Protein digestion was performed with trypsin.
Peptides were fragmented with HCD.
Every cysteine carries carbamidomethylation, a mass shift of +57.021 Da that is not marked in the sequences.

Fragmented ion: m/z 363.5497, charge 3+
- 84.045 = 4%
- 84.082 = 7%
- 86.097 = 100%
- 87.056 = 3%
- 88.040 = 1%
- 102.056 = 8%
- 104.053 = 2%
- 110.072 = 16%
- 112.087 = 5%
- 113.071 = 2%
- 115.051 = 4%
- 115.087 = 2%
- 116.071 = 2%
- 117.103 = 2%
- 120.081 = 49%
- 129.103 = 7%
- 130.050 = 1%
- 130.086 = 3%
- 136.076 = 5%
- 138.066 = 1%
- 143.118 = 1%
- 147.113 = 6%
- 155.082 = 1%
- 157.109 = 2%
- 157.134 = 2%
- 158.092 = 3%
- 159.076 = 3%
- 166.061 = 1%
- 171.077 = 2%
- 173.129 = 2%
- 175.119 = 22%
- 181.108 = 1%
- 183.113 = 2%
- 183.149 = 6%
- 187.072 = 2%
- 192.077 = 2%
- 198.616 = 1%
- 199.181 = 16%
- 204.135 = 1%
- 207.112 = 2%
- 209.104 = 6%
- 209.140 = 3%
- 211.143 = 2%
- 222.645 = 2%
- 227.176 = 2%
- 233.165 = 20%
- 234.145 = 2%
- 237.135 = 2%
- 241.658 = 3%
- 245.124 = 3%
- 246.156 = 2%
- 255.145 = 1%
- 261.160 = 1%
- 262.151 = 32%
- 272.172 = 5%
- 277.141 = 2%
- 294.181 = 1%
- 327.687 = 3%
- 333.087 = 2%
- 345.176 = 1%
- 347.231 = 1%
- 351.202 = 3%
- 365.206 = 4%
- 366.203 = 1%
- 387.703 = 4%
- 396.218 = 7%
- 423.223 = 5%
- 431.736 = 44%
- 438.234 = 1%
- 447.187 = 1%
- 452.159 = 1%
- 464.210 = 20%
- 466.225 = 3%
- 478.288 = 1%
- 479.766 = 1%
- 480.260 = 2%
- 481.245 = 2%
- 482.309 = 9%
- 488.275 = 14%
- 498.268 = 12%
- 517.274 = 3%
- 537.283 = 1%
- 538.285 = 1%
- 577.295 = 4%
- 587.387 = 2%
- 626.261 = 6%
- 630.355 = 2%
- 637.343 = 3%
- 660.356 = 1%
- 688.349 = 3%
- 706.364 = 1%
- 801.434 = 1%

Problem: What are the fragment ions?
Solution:
m/z 84.045: imm(E-H2O)
m/z 86.097: imm(L/I)
m/z 102.056: imm(E)
m/z 110.072: imm(H)
m/z 112.087: imm(R-NH3)
m/z 157.109: y1-H2O
m/z 158.092: y1-NH3
m/z 175.119: y1
m/z 181.108: internal AH-CO
m/z 199.181: a2
m/z 209.104: internal AH
m/z 227.176: b2
m/z 327.687: y5++
m/z 365.206: internal AHR
m/z 387.703: y6-NH3++
m/z 396.218: y6++
m/z 423.223: y7-NH3++
m/z 431.736: y7++
m/z 478.288: internal IAHR
m/z 479.766: y8-NH3++
m/z 480.260: y4-H2O
m/z 481.245: y4-NH3
m/z 488.275: y8++
m/z 498.268: y4
m/z 637.343: y5-NH3

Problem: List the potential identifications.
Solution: LIAHRPPER
Match probability: 98%

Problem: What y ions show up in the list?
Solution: y1, y4, y5, y6, y7 and y8.

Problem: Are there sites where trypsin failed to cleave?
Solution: Count: 0.

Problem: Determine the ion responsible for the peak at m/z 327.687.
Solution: mz=327.687; ion=y5++; description=the last 5 residues (RPPER), charge 2+

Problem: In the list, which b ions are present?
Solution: b2.